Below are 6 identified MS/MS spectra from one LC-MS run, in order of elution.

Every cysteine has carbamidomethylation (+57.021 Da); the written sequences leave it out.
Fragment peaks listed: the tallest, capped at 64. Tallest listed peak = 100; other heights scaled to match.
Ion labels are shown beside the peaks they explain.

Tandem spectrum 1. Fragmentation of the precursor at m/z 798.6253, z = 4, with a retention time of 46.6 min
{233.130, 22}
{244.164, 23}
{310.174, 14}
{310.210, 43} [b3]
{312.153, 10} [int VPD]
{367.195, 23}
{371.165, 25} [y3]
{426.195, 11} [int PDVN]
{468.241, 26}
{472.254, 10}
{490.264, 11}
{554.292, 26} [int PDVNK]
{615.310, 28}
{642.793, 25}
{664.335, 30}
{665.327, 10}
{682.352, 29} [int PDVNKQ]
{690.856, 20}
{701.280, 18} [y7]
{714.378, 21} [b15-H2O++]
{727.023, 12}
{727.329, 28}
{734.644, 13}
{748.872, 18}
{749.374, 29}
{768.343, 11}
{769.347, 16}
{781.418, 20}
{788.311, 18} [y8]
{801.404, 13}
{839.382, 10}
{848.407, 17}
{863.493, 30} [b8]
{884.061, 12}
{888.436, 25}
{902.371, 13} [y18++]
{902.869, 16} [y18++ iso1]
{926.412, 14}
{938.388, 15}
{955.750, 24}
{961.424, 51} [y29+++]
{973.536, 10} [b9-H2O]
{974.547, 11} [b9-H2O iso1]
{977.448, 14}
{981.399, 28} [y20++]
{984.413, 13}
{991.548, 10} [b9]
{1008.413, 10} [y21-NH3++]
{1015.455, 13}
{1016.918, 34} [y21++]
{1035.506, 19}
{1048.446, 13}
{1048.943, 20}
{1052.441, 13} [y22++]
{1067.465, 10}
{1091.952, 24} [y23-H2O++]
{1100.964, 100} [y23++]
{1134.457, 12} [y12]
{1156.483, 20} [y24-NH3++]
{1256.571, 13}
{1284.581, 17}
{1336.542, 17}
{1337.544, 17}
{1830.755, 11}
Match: LPVPDVNKQPAASAGDRPEDSASTSGSADHQS
Confidence: 0.90

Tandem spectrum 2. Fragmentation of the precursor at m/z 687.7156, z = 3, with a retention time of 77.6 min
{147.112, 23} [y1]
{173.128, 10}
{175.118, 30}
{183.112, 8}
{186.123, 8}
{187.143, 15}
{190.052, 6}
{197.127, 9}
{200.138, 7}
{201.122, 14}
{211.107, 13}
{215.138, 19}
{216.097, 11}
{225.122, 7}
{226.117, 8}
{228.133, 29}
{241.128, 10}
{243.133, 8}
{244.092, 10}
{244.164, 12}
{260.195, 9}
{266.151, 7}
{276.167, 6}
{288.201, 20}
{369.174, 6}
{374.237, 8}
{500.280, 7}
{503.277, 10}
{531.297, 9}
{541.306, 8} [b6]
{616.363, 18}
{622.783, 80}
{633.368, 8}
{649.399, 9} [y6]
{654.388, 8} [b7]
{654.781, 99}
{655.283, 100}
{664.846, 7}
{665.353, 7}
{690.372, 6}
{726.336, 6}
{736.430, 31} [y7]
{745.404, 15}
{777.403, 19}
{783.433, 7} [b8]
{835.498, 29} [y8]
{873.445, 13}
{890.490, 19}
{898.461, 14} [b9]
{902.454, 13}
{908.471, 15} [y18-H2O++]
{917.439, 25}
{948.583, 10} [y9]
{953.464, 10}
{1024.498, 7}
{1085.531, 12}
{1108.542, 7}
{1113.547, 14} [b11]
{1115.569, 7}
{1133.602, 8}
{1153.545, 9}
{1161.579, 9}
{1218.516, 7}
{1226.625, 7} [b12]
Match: KVQGGALEDSQLVSGVAFKK
Confidence: 0.90
Apparently also in the isolation window: VQVERDPEAEYEIENLK, 3+, precursor 687.68. Ions: b2 (228.133), y2 (260.195), y3 (374.237), y4 (503.277), y5 (616.363), y6 (745.404), b8 (953.464), b9 (1024.498), y9 (1108.542), b10 (1153.545)

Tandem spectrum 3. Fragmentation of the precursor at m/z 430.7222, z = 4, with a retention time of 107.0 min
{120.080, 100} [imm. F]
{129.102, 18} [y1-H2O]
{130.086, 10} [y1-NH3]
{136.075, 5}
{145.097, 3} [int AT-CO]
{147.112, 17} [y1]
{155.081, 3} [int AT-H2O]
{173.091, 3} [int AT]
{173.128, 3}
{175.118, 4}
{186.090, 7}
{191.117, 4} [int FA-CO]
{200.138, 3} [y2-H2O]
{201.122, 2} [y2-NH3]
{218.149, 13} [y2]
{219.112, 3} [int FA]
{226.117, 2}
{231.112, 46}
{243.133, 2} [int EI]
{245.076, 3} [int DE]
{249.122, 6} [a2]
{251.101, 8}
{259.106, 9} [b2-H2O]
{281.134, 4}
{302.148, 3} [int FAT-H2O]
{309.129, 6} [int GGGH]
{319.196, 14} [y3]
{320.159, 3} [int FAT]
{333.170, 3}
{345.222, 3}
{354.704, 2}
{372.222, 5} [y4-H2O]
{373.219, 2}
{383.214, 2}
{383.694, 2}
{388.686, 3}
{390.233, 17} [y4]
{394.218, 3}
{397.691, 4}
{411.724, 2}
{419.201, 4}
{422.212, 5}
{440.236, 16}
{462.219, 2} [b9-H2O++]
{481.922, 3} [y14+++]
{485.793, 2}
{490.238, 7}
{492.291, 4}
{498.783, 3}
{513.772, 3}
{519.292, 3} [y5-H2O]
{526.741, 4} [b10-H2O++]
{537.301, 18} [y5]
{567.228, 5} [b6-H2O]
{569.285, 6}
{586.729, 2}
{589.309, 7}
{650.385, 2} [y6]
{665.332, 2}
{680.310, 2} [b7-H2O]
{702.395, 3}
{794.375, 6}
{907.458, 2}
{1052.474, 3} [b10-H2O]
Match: EFGGGHIKDEIFATAK
Confidence: 0.90

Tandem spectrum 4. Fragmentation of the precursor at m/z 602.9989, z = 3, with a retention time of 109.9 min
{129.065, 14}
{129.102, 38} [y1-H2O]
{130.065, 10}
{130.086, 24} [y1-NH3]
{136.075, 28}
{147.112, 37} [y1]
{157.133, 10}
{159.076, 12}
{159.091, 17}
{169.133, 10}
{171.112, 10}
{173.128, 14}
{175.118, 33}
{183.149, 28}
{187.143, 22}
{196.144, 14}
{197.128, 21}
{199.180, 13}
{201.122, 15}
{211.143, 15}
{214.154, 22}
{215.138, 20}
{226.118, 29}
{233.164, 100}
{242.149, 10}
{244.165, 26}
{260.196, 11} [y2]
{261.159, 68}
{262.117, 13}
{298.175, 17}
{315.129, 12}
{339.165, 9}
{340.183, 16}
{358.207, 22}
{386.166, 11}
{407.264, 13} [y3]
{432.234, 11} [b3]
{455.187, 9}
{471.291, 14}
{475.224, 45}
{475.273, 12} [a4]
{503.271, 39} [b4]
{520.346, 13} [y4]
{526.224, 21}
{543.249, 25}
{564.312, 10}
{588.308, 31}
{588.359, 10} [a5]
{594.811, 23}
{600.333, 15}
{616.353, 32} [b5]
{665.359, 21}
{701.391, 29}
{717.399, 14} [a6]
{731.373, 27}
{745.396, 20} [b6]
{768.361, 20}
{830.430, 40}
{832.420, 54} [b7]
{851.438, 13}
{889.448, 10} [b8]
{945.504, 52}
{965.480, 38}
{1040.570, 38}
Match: RFQALESGANNVIFIK
Confidence: 0.99

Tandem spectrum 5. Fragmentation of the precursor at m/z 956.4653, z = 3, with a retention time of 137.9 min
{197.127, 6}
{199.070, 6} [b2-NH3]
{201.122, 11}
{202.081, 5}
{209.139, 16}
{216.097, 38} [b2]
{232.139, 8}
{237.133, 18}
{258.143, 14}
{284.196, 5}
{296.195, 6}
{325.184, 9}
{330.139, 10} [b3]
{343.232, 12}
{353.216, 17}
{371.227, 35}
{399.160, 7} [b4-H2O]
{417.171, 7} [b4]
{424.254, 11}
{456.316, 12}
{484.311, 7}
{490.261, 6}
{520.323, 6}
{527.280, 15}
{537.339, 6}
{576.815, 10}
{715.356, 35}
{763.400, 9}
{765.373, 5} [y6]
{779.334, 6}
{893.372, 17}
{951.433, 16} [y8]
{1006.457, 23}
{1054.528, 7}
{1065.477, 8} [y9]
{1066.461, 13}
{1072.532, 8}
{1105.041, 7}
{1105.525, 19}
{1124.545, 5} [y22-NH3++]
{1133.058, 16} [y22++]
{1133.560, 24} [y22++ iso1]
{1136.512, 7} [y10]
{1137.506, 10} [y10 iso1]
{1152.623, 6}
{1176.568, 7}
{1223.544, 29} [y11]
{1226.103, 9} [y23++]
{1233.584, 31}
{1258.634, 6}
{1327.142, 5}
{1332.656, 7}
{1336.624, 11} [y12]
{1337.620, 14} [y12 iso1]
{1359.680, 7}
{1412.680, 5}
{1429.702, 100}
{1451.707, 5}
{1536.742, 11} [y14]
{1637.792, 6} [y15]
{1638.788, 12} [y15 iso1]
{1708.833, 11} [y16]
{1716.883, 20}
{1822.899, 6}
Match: SQNSWGTGDLLATSLISANGEEMAMRK
Confidence: 0.90

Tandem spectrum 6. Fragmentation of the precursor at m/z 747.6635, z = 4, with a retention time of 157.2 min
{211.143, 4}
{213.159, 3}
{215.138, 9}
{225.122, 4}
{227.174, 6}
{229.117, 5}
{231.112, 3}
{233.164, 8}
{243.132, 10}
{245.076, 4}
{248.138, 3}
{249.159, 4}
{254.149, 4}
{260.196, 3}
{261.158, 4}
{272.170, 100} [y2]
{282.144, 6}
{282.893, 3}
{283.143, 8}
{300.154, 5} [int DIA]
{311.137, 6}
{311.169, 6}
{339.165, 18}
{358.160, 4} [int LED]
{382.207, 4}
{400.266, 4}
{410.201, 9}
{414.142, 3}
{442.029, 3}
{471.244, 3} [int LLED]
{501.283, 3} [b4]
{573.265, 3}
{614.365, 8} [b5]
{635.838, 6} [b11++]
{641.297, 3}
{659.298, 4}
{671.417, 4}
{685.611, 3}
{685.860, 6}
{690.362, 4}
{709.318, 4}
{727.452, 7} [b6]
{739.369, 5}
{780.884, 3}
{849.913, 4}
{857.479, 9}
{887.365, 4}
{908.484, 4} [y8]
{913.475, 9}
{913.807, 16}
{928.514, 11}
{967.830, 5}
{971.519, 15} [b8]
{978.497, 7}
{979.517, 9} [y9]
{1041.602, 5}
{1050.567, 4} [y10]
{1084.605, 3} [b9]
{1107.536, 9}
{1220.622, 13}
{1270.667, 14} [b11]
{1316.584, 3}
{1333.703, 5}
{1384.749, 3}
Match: KQMLLLEDIADLLLEAQAATGHIIDPR
Confidence: 0.90

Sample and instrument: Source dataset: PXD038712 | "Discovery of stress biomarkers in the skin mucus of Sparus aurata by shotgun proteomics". The sample was prepared from Sparus aurata. Sample details: material: skin mucus; treatment: hypoxia. Protease used: trypsin. Instrument of acquisition: Q Exactive.